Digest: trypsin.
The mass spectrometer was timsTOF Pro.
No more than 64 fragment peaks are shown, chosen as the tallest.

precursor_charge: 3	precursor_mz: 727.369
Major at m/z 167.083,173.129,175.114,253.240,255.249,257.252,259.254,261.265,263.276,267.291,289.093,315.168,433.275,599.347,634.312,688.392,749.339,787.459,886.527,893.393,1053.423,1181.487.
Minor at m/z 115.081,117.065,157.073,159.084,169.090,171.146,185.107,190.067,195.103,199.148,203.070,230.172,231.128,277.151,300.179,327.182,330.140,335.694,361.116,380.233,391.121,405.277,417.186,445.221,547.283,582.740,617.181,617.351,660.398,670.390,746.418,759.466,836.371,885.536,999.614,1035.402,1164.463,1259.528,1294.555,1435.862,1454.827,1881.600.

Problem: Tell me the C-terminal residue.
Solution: It is arginine (R).

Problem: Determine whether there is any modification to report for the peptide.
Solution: Yes. What should be reported: a TMTpro tag on the N-terminus and carbamidomethylation on C9.

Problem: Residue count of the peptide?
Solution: It has 18 residues.

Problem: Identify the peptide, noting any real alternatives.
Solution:
1) (tmtpro)-QPSAVVLQC(cam)GSDSLSGDR [0.99]

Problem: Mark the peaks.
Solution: 289.09 [internal QC(cam)] | 330.14 [y(3)-NH3] | 405.28 [a(1)] | 433.28 [b(1)] | 547.28 [y(5)] | 599.35 [b(3)-H2O] | 617.35 [b(3)] | 634.31 [y(6)] | 660.40 [a(4)] | 688.39 [b(4)] | 749.34 [y(7)] | 759.47 [a(5)] | 787.46 [b(5)] | 836.37 [y(8)] | 886.53 [b(6)] | 893.39 [y(9)] | 999.61 [b(7)] | 1035.40 [y(10)-H2O] | 1053.42 [y(10)] | 1164.46 [y(11)-NH3] | 1181.49 [y(11)] | 1294.56 [y(12)]

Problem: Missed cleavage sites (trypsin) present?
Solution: Zero.

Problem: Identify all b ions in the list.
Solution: b1, b3, b4, b5, b6 and b7.